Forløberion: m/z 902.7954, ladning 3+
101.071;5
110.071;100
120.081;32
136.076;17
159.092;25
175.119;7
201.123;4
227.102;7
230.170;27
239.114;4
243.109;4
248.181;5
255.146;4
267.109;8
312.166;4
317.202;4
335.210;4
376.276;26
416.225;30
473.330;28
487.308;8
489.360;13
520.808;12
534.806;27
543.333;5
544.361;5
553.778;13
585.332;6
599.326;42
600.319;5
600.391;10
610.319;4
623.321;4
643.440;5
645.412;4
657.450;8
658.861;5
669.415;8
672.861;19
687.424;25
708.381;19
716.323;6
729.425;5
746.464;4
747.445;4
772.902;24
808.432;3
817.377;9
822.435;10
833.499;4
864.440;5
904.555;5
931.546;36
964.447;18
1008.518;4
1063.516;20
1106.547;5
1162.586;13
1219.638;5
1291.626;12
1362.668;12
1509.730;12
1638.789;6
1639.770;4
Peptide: (tmt)-SLGISPFHEFAEVVFTANDSGPR 99%
Modified residues: a TMT 6/10/11-plex tag on the N-terminus | Chemical formula: C120[13C]4H185N30[15N]O37 | Monoisotopic mass: 2705.3652 Da | Precursor error: -0.3 ppm | Intensity explained: 68% | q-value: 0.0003 | Source protein: Transthyretin (TTR, O46375) | Taxon: Bos taurus | Measured neutral mass: 2705.364 Da | Residues whose order the peaks leave open: L2-G3, P6-F7, T16-D19, S20-P22
Peak assignments: 110.071 (H immonium) | 120.081 (F immonium) | 175.119 (y1+) | 201.123 (int IS) | 230.170 (tag ion) | 239.114 (int HE-CO) | 255.146 (y2-NH3+) | 267.109 (int HE) | 312.166 (y3-NH3+) | 317.202 (b1+) | 416.225 (y4+) | 487.308 (b3+) | 534.806 (b8++) | 599.326 (b9++) | 600.391 (b4+) | 669.415 (b5-H2O+) | 672.861 (b10++) | 687.424 (b5+) | 708.381 (b11++) | 772.902 (b12++) | 817.377 (y8+) | 822.435 (b13++) | 931.546 (b7+) | 964.447 (y9+) | 1063.516 (y10+) | 1162.586 (y11+) | 1291.626 (y12+) | 1362.668 (y13+) | 1509.730 (y14+) | 1638.789 (y15+)

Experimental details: The sample was taken from Bos taurus. Serum proteins (35 µg) reduced with DTT, alkylated with iodoacetamide, acetone-precipitated, trypsin-digested, TMT sixplex labelled with pooled internal standard; nanoLC on C18 50 cm column, 120 min gradient, Q Exactive DDA. Protease for the digest: trypsin. The mass spectrometer was Q Exactive.